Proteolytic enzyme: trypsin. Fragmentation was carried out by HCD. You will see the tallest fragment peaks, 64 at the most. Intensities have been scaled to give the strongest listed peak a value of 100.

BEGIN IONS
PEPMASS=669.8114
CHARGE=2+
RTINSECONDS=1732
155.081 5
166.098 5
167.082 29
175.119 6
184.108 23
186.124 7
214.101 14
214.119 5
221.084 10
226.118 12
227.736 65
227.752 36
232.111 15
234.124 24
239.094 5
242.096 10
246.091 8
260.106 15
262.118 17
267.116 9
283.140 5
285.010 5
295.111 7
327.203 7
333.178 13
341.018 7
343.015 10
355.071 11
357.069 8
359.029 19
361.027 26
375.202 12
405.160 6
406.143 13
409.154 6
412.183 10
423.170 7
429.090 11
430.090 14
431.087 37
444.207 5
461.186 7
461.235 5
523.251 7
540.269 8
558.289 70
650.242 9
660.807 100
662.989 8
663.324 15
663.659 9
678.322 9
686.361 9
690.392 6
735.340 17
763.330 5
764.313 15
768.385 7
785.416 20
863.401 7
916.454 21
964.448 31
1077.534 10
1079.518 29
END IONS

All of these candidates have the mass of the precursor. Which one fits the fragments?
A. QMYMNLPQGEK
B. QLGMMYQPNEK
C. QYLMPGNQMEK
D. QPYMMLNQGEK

QMYMNLPQGEK, labeled A. Matched b and y ions stand at 9 for A, 0 for B, 0 for C and 3 for D.

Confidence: confident, 99%
Ion assignments: y3 at 333.18, y4 at 461.24, y5 at 558.29, y7 at 785.42, y8 at 916.45, y9 at 1079.52, y9 2+ at 540.27, b2 at 260.11, b3 at 423.17, y4-NH3 at 444.21, y7-NH3 at 768.39, b2-H2O at 242.10, b3-H2O at 405.16, b3-NH3 at 406.14, b5-H2O at 650.24, b6-H2O at 763.33, b6-NH3 at 764.31, a2 at 232.11, precursor-H2O 2+ at 660.81, int PQG at 283.14, int YMN at 409.15, int PQGE at 412.18